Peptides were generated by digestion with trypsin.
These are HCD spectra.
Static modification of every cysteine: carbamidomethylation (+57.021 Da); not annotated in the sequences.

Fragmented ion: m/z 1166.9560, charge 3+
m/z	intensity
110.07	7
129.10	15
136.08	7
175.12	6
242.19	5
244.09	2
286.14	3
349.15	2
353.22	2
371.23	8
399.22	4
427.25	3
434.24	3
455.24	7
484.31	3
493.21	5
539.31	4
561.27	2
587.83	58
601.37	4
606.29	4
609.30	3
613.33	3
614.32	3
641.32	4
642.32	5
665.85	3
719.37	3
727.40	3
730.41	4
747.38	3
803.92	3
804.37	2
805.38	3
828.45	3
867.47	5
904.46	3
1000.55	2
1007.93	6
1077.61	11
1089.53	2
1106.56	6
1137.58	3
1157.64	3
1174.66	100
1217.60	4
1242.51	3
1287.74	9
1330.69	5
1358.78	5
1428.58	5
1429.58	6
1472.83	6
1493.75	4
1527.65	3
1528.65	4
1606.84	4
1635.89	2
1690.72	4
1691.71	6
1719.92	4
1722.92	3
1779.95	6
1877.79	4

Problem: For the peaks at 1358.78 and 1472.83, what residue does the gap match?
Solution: Measured gap 114.05 versus residue mass 114.04: a match to asparagine (N).

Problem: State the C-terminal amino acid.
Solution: Arginine, written R.

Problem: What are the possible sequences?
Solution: IKEINETSSSQLYLLGSYNALPPLHEALLER
Confidence: 99%

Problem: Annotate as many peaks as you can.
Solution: y1 175.12, y5 601.37, y6 730.41, y7 867.47, y7++ 434.24, y9 1077.61, y9++ 539.31, y10 1174.66, y10++ 587.83, y11 1287.74, y12 1358.78, y13 1472.83, y14 1635.89, y15 1722.92, y16 1779.95, b2 242.19, b3 371.23, b4 484.31, b6 727.40, b7 828.45, b11 1217.60, b11++ 609.30, b12 1330.69, b12++ 665.85, b13 1493.75, b13++ 747.38, b14 1606.84, b14++ 803.92, b15 1719.92, b20++ 1106.56, y10-NH3 1157.64, b3-H2O 353.22, NE internal 244.09, YNA internal 349.15, H immonium 110.07, Y immonium 136.08

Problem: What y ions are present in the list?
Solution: y1, y5, y6, y7, y9, y10, y11, y12, y13, y14, y15 and y16.

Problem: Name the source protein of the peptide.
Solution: Threonine synthase-like 1 (THNSL1, Q8IYQ7), residues 681 to 711.

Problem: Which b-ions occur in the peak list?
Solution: b2, b3, b4, b6, b7, b11, b12, b13, b14, b15 and b20.